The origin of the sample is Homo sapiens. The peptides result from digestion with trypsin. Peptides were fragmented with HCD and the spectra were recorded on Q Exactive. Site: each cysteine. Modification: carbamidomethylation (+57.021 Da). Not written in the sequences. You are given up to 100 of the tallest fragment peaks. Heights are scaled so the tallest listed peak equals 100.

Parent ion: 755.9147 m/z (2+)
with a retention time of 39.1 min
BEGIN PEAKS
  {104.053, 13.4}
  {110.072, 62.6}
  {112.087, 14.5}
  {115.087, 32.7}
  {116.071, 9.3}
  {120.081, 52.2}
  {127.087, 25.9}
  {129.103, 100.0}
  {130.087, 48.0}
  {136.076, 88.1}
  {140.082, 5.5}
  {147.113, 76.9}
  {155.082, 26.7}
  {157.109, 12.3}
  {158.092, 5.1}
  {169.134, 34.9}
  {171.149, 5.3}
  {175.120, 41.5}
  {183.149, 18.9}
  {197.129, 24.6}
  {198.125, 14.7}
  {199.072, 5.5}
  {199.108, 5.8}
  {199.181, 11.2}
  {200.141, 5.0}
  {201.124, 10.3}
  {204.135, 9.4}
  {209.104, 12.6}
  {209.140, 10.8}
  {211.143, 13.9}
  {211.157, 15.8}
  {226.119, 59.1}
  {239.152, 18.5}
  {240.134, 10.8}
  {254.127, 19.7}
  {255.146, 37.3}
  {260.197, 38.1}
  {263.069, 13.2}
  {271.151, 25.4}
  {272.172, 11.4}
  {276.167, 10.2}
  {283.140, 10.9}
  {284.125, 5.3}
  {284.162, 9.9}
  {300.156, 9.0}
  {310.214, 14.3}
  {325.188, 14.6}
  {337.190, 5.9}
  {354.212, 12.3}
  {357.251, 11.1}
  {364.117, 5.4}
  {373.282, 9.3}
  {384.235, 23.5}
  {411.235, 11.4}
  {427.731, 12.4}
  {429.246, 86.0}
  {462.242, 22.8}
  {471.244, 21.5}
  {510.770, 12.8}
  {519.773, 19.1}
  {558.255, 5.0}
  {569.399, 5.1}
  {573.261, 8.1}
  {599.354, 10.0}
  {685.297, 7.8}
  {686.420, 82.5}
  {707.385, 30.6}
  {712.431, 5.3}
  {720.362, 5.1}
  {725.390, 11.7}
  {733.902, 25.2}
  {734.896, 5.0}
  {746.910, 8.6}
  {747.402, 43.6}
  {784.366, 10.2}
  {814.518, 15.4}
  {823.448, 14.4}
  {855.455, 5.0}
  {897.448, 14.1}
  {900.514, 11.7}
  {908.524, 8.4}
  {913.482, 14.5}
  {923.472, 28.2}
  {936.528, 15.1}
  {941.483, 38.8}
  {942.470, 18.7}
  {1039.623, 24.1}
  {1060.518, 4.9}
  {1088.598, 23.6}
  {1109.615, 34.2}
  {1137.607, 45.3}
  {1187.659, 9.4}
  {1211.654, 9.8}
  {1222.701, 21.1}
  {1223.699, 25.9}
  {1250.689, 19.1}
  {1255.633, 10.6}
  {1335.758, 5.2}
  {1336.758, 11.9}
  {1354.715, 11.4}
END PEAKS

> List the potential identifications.
RVVYSAFLMATPR
Match probability: 99%
Could also be: none found

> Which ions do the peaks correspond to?
* 104.053 = imm(M)
* 112.087 = imm(R-NH3)
* 120.081 = imm(F)
* 136.076 = imm(Y)
* 157.109 = y1-H2O
* 158.092 = y1-NH3
* 175.120 = y1
* 239.152 = b2-NH3
* 255.146 = y2-NH3
* 272.172 = y2
* 746.910 = precursor-H2O++
* 747.402 = precursor-NH3++
* 823.448 = b7
* 936.528 = b8
* 1255.633 = y11
* 1354.715 = y12
Likely interfering peptide: NRLPPEFSPVIIK (2+), giving y1 147.113, y2 260.197, b2 271.151, y3 373.282, b3 384.235, y5 569.399, b6 707.385, b8 941.483, b10 1137.607, b11 1250.689